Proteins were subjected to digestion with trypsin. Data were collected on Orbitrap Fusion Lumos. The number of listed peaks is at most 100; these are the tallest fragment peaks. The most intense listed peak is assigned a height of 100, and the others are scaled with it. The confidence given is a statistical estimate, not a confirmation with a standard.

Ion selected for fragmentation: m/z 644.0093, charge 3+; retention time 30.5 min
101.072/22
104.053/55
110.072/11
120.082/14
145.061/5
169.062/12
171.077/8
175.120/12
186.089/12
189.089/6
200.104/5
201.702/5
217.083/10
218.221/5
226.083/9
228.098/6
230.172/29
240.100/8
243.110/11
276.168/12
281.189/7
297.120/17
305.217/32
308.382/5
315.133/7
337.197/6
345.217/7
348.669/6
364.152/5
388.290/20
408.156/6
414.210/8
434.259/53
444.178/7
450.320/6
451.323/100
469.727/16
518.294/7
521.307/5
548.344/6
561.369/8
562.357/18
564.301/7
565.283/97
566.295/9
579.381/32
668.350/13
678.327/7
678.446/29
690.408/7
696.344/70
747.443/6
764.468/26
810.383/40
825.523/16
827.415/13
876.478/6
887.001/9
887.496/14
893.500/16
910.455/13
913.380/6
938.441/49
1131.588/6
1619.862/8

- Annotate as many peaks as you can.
  451.323 = y1 +K[TMTpro], 579.381 = y2 +Q, 764.468 = y4 +GQ, 893.500 = y5 +E, 434.259 = b1 +[TMTpro]-E, 696.344 = b3 +MM, 810.383 = b4 +N, 938.441 = b5 +Q, 561.369 = y2-H2O, 562.357 = y2-NH3, 690.408 = y3-NH3, 747.443 = y4-NH3, 876.478 = y5-NH3, 678.327 = b3-H2O, 668.350 = a3, 910.455 = a5, 186.089 = int. GQ, 243.110 = int. NQ, 297.120 = int. EGQ-H2O, 315.133 = int. EGQ, 101.072 = imm(Q), 104.053 = imm(M), 305.217 = cleaved tag

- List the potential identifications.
    [TMTpro]-EMMNQVEGQQK[TMTpro], secure